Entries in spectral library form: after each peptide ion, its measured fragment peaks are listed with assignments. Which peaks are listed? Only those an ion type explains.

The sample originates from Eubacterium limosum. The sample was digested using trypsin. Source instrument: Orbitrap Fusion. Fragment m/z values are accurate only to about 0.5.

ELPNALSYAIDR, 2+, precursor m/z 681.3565
290.13 <4>(y2) 403.36 <3>(y3) 474.32 <6>(y4) 507.29 <12>(b5-H2O) 560.47 <100>(y10²⁺)
620.38 <10>(b6-H2O or y5-NH3) 637.45 <7>(y5) 672.20 <9>(p-H2O²⁺) 724.41 <21>(y6) 837.54 <10>(y7)
838.58 <2>(y7 M+1) 941.59 <2>(b9-H2O) 1054.64 <2>(b10-H2O) 1119.63 <7>(y10) 1120.61 <4>(y10 M+1)
Est. probability: 99%

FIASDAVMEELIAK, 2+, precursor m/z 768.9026
233.22 <14>(a2) 261.18 <17>(b2) 331.30 <9>(y3) 332.30 <9>(b3) 444.33 <12>(y4)
516.23 <6>(b5-H2O) 534.46 <6>(b5) 573.41 <13>(y5) 587.30 <5>(b6-H2O) 603.28 <12>(y11²⁺)
605.30 <8>(b6) 639.10 <6>(y12²⁺) 702.53 <24>(y6) 704.39 <19>(b7) 705.40 <5>(b7 M+1)
759.67 <34>(p-H2O²⁺) 833.48 <68>(y7) 834.52 <25>(y7 M+1) 932.54 <28>(y8) 933.59 <10>(y8 M+1)
964.41 <7>(b9) 1003.53 <21>(y9) 1004.72 <8>(y9 M+1) 1093.70 <8>(b10) 1118.65 <11>(y10)
1119.72 <8>(y10 M+1) 1205.68 <32>(y11) 1206.62 <30>(b11) 1207.66 <7>(b11 M+1) 1276.67 <100>(y12)
1277.74 <39>(y12 M+1) 1319.71 <28>(b12) 1320.83 <8>(b12 M+1) 1390.75 <9>(b13) 1391.75 <5>(b13 M+1)
Est. probability: 99%

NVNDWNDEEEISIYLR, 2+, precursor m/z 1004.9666
451.33 <68>(y3) 452.26 <12>(y3 M+1) 564.37 <16>(y4) 565.31 <7>(y4 M+1) 629.27 <9>(b5)
651.45 <100>(y5) 652.47 <47>(y5 M+1) 764.52 <25>(y6) 765.58 <9>(y6 M+1) 858.57 <10>(b7)
893.64 <19>(y7) 894.66 <8>(y7 M+1) 898.70 <39>(y14²⁺) 987.34 <8>(b8) 996.32 <19>(p-H2O²⁺)
1022.66 <15>(y8) 1023.65 <8>(y8 M+1) 1098.60 <5>(b9-H2O) 1116.48 <7>(b9) 1151.69 <13>(y9)
1152.63 <9>(y9 M+1) 1228.54 <7>(b10-NH3) 1245.58 <11>(b10) 1246.49 <7>(b10 M+1) 1266.75 <21>(y10)
1267.77 <13>(y10 M+1) 1340.58 <5>(b11-H2O) 1341.55 <29>(b11-NH3) 1342.50 <14>(b11-NH3 M+1) 1358.63 <46>(b11)
1359.59 <30>(b11 M+1) 1380.71 <29>(y11) 1427.68 <7>(b12-H2O) 1428.67 <9>(b12-NH3) 1445.67 <9>(b12)
1446.56 <7>(b12 M+1) 1540.74 <24>(b13-H2O) 1541.69 <25>(b13-NH3) 1542.76 <8>(b13-NH3 M+1) 1558.83 <21>(b13)
1559.80 <13>(b13 M+1) 1566.76 <15>(y12) 1567.77 <17>(y12 M+1) 1681.82 <8>(y13) 1795.84 <7>(y14)
1796.86 <7>(y14 M+1)
Est. probability: 99%

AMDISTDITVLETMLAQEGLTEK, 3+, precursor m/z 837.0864
377.23 <42>(y3) 431.25 <31>(b4) 490.35 <43>(y4) 547.28 <61>(y5) 580.97 <34>(b11²⁺)
676.23 <52>(y6) 677.23 <25>(y6 M+1) 804.36 <56>(y7) 818.13 <51>(b15²⁺) 875.41 <100>(y8)
908.38 <30>(b17-H2O²⁺) 988.53 <35>(y9) 989.59 <22>(y9 M+1) 996.60 <28>(y18²⁺) 1010.65 <56>(b19²⁺)
1029.38 <31>(b10-H2O) 1040.32 <34>(y19²⁺) 1047.55 <37>(b10) 1058.03 <41>(b20-H2O²⁺) 1067.18 <75>(b20²⁺)
1503.65 <27>(b14-H2O)
Est. probability: 99%

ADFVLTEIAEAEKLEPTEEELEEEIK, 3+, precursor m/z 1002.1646
518.25 <10>(y4) 647.30 <9>(y5 or b6) 673.46 <100>(y11²⁺) 758.26 <8>(b7-H2O) 766.09 <8>(b14²⁺)
830.59 <33>(b15²⁺) 871.41 <9>(b8-H2O or y7-H2O) 889.36 <10>(y7) 923.25 <17>(y15²⁺) 958.71 <9>(y16²⁺)
1018.47 <9>(y8) 1019.49 <7>(y8 M+1) 1058.89 <23>(y18²⁺ or b19²⁺) 1089.59 <8>(b10) 1115.13 <12>(y19²⁺)
1123.00 <10>(b20²⁺) 1230.27 <22>(y21²⁺) 1244.26 <19>(b22²⁺) 1286.70 <18>(y22²⁺) 1289.64 <8>(b12)
1308.85 <12>(b23²⁺) 1327.34 <8>(y23-H2O²⁺) 1345.56 <63>(y11) 1346.66 <51>(y11 M+1) 1373.13 <13>(b24²⁺)
1417.71 <10>(b13) 1429.80 <55>(b25²⁺) 1474.63 <6>(y12) 1659.79 <25>(b15)
Est. probability: 99%